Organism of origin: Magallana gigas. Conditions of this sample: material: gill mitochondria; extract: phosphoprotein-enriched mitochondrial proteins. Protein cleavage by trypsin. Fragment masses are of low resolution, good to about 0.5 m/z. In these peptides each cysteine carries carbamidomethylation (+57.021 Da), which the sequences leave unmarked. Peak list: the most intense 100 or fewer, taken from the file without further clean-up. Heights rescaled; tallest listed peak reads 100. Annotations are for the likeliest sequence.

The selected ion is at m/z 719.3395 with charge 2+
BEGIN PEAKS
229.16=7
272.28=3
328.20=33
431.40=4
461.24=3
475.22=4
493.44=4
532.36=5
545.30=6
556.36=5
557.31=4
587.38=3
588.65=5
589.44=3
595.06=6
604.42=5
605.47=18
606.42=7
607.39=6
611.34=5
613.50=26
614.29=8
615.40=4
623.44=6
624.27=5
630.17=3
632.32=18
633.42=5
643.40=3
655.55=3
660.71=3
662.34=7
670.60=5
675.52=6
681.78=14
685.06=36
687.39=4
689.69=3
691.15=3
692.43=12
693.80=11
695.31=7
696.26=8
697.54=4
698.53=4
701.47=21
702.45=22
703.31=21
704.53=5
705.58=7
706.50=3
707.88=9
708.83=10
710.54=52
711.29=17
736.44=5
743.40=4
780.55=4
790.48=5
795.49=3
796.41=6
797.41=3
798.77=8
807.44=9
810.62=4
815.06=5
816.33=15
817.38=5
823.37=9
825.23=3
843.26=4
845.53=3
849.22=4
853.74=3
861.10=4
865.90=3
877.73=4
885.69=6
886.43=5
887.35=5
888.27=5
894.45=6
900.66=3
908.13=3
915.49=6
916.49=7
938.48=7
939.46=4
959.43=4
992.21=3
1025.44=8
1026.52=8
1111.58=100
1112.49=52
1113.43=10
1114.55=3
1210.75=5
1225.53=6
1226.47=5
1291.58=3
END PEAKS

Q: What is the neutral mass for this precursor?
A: 1436.664 Da = 2 × (m/z − 1.00728).

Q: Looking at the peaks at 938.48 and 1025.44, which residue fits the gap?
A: The residue matching the gap of 86.96 is serine (S), residue mass 87.03.

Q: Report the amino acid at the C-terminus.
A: Lysine, written K.

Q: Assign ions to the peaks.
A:
| m/z | ion |
|---|---|
| 823.37 | y8 |
| 938.48 | y9 +D |
| 1025.44 | y10 +S |
| 1112.49 | y11 +S |
| 1225.53 | y12 +L |
| 613.50 | y12^2+ |
| 1291.58 | b13 |
| 692.43 | y6-NH3 |
| 587.38 | a6 |
| 701.47 | a8 |
| 710.54 | parent-H2O^2+ |
| 939.46 | y9 iso1 |
| 1113.43 | y11 iso1 |
| 1226.47 | y12 iso1 |

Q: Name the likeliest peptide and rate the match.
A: VLLSSDGGNGMMEK (prob. 99%)

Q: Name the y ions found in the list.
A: y8, y9, y10, y11 and y12.